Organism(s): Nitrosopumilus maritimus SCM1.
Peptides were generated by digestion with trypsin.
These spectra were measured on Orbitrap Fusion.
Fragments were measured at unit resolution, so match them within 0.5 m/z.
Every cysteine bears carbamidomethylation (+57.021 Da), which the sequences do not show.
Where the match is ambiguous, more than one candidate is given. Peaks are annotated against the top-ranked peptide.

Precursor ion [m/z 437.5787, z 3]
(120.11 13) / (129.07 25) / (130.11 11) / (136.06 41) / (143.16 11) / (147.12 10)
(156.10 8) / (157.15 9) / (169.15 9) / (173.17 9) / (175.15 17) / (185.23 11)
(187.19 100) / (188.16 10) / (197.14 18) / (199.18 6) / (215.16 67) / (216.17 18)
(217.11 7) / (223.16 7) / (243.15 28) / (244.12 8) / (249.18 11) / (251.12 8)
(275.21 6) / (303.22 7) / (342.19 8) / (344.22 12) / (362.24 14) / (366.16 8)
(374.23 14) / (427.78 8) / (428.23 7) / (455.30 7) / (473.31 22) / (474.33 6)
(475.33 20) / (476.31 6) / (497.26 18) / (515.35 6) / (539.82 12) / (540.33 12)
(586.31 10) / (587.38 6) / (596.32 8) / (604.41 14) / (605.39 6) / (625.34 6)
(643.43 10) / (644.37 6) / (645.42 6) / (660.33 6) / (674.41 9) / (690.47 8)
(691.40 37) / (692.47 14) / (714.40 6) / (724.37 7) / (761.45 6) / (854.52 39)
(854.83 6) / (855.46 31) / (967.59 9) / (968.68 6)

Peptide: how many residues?
Length: 11 residues.

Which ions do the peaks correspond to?
129.07 is y1-H2O, 136.06 is immonium Y, 147.12 is y1, 187.19 is a2, 197.14 is b2-H2O, 215.16 is b2, 275.21 is y2, 344.22 is b3, 362.24 is y3, 427.78 is y7++, 475.33 is y4, 476.31 is y4 isotope, 539.82 is y9-H2O++, 596.32 is y10-H2O++, 604.41 is y5, 674.41 is y6-NH3, 691.40 is y6, 692.47 is y6 isotope, 854.52 is y7, 967.59 is y8, 968.68 is y8 isotope

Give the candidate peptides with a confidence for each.
TLEIYSELSKK (99%)

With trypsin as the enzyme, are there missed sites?
The sequence shows 1: after K10.

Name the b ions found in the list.
b2 and b3.